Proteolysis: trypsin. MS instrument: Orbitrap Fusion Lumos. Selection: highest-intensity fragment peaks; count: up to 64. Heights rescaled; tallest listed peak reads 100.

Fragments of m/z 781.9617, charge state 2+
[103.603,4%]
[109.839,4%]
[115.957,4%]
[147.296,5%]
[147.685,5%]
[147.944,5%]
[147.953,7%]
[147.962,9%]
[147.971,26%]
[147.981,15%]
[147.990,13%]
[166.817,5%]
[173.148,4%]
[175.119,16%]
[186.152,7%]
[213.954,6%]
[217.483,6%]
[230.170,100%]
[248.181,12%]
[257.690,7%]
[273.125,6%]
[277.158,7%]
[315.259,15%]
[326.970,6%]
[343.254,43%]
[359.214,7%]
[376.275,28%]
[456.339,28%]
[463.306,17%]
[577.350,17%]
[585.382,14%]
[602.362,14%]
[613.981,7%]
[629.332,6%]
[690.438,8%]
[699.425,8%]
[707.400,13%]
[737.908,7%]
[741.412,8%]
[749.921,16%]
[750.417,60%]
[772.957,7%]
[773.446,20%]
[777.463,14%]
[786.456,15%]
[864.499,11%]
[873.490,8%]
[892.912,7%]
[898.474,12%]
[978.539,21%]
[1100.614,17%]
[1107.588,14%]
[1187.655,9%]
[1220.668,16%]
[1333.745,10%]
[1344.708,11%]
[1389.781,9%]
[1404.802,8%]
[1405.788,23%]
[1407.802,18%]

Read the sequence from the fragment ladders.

Taking the precursor at m/z 781.9617 with its charge of 2+, we get a neutral mass of 1561.909 Da.

y series (read from the C-terminus; start 19.018, water plus a proton):
y1 376.275: +357.257 = K(+229.16)
y2 463.306: +87.031 = S
y3 577.350: +114.044 = N
y4 690.438: +113.088 = L/I
y5 777.463: +87.025 = S
y6 864.499: +87.036 = S
y7 978.539: +114.040 = N
y8 1107.588: +129.049 = E
y9 1220.668: +113.080 = L/I
From the last y ion to the intact peptide (MH+): 342.25 = L/I with the terminal +229.16

b series | from N-terminus | start H+ (1.007):
b1 343.254: +342.247 = L/I with the terminal +229.16
b2 456.339: +113.085 = L/I
b3 585.382: +129.043 = E
b4 699.425: +114.043 = N
b5 786.456: +87.031 = S
b6 873.490: +87.034 = S
b8 1100.614: +227.124 = a gap, perhaps A + R, or L/I + N, or Q + V
b9 1187.655: +87.041 = S
From the end of the b ladder to the whole peptide (MH+, less water): 357.25 = K(+229.16)

Peptide: (+229.16)-LLENSSLNSK(+229.16) | calculated mass: 1561.908 Da. The steps do not tell L from I, so the letters chosen there are not shown by the ladders.

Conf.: confident, 99%
Peak assignments: cleaved tag at 230.170; b1 at 343.254; y1 at 376.275; b2 at 456.339; y7 at 978.539; precursor-NH3^2 at 773.446; b8 at 1100.614; y3 at 577.350; y2 at 463.306; y9 at 1220.668; b5 at 786.456; a1 at 315.259; b3 at 585.382; y8 at 1107.588; y5 at 777.463; y6 at 864.499; b9 at 1187.655; b4 at 699.425; y4 at 690.438; b6 at 873.490; precursor-H2O^2 at 772.957